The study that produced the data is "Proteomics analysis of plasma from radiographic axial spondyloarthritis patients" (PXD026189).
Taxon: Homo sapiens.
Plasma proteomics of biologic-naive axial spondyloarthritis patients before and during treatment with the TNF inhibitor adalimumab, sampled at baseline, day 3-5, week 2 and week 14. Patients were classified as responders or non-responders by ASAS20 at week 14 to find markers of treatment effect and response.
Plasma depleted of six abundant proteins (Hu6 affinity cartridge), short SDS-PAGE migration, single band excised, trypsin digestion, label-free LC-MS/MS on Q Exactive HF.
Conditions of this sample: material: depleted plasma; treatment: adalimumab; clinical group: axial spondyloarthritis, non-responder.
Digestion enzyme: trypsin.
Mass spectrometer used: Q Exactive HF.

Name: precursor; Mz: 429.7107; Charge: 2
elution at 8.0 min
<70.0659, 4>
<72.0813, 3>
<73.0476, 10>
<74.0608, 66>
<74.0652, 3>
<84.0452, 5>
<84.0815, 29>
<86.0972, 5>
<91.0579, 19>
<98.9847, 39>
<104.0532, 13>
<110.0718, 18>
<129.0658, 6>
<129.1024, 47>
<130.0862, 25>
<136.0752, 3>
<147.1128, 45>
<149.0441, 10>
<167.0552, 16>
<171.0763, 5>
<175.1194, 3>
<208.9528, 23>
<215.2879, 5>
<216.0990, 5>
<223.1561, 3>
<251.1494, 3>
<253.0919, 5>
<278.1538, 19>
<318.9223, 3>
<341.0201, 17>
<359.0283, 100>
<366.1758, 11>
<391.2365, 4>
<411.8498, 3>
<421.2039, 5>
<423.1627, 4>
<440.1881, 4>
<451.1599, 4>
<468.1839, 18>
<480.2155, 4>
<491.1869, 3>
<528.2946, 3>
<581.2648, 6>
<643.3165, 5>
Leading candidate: TNN[Deamidated]HIMK, confident, 98%
Modified residues: deamidation on N3 | Calculated mass: 857.4065 Da | Explained intensity: 52% | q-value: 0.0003 | Source protein: Heparin cofactor 2 (SERPIND1, P05546) | Position in protein: 262-268 | Taxon: Homo sapiens | Order not fixed by the main ion series: T1-N2
Interpreted peaks: a1 at 74.0608 | y1-H2O at 129.1024 | y1 at 147.1128 | K-NH3 immonium at 84.0815 | y1-NH3 at 130.0862 | y2 at 278.1538 | H immonium at 110.0718 | b4 at 468.1839 | M immonium at 104.0532 | int. N[Deamidated]HI at 366.1758 | b5 at 581.2648 | b2 at 216.0990 | parent-NH3^2 at 421.2039 | y5 at 643.3165 | L/I immonium at 86.0972 | a4 at 440.1881 | y3 at 391.2365 | b4-NH3 at 451.1599 | y4 at 528.2946